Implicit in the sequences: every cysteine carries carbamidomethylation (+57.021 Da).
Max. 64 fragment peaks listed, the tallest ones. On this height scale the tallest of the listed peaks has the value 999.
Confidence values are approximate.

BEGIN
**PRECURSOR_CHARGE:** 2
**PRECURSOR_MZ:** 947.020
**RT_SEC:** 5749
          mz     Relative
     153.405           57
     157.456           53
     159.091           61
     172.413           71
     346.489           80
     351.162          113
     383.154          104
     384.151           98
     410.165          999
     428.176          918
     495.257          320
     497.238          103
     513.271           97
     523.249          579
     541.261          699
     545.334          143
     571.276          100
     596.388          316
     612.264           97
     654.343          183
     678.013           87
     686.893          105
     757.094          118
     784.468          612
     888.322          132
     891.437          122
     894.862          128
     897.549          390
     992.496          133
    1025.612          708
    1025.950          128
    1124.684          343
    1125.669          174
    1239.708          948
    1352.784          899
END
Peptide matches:
1. [Gln->pyro-Glu]-QTNTIIDVQISTPRPVK (prob. 90%)
Formula: C83H141N23O27 | Monoisotopic mass: 1892.0367 Da | Matched intensity: 74% | Backbone bonds with an ion: 8 of 16 | From protein: Vascular endothelial growth factor receptor 1 (FLT1, P17948) | Protein's organism: Homo sapiens | Order not fixed by the main ion series: Q1-T4, S11-T12, P13-K17
Explained peaks: 410.165 b4-H2O, 428.176 b4, 523.249 b5-H2O, 541.261 b5, 596.388 y5, 654.343 b6, 784.468 y7, 897.549 y8, 1025.612 y9, 1124.684 y10, 1239.708 y11, 1352.784 y12

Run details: Organism of origin: Homo sapiens. Recorded for this sample: material: monocyte culture supernatant (secretome); method: SDS-PAGE in-gel digest, nanoLC-MS/MS Q Exactive HCD, label-free. The protein sample was treated with trypsin for digestion. Peptides were fragmented with HCD.